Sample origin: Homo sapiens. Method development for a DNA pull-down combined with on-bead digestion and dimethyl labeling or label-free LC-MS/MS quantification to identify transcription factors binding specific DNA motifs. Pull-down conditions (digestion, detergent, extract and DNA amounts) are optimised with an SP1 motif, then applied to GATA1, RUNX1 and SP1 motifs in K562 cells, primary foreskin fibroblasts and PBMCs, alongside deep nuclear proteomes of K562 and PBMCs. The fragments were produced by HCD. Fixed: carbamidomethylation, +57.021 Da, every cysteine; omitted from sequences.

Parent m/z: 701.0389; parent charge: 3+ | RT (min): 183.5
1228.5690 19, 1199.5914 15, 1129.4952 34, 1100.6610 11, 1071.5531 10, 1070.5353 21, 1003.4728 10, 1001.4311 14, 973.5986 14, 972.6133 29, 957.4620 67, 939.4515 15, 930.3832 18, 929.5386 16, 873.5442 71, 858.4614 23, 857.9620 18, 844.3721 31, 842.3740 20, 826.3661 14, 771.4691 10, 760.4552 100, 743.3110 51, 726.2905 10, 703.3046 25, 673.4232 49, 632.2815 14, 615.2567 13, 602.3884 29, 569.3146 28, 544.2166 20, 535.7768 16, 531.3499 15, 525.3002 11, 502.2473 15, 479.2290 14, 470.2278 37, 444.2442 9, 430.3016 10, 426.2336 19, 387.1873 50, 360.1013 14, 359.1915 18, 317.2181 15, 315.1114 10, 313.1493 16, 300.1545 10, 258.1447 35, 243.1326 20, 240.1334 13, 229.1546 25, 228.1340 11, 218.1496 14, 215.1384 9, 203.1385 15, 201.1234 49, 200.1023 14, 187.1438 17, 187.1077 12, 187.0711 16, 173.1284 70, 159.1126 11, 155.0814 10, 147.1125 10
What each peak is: 147.1125 = y1; 155.0814 = int(PG); 159.1126 = y3++; 173.1284 = a2; 187.0711 = int(GE); 187.1438 = int(TI-CO); 200.1023 = int(QA); 201.1234 = b2; 215.1384 = int(TI); 218.1496 = y2; 228.1340 = int(QV); 240.1334 = b3-H2O; 258.1447 = b3; 300.1545 = int(LGE); 315.1114 = int(PGC); 317.2181 = y3; 359.1915 = a4; 387.1873 = b4; 430.3016 = y4; 531.3499 = y5; 544.2166 = int(PGCTQ); 602.3884 = y6; 615.2567 = int(PGCTQA); 673.4232 = y7; 760.4552 = y8; 857.9620 = y17++; 858.4614 = y17++ 13C; 873.5442 = y9; 972.6133 = y10; 1001.4311 = b10; 1100.6610 = y11; 1129.4952 = b11; 1228.5690 = b12
Possible peptides:
#1 SLGEPGCTQAQVLSAATIVAK, probability 99%
Modified residues: only the fixed ones | Chemical formula: C89H153N25O31S | Protein match: Talin-1 (TLN1, Q9Y490) | Organism: Homo sapiens | Observed mass: 2100.095 Da